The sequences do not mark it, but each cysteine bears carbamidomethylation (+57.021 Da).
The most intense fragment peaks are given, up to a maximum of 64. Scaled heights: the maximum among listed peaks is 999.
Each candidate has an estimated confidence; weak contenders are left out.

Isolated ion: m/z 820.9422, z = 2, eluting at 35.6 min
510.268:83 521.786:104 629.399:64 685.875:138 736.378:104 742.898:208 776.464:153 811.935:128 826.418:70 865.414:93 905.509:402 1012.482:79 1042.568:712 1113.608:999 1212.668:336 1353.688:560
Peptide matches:
#1 GVNGTVAHEFIIDLR [0.99]
Modifications: none
Formula: C73H117N21O22
Error: +1.0 ppm
Matched intensity: 98%
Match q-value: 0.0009
Annotated peaks: 510.268 -> b6-H2O; 521.786 -> y8^2; 629.399 -> y5; 685.875 -> y12^2; 736.378 -> b8; 742.898 -> y13^2; 776.464 -> y6; 811.935 -> precursor-H2O^2; 865.414 -> b9; 905.509 -> y7; 1012.482 -> b10; 1042.568 -> y8; 1113.608 -> y9; 1212.668 -> y10; 1353.688 -> b13

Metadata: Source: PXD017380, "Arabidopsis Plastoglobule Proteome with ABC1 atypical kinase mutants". Organism(s): Arabidopsis thaliana. Conditions of this sample: strain: Col-0; time: 2.5 weeks growth; medium: soil, 16 hour photoperiod. The protease here was trypsin. Instrument = Q Exactive.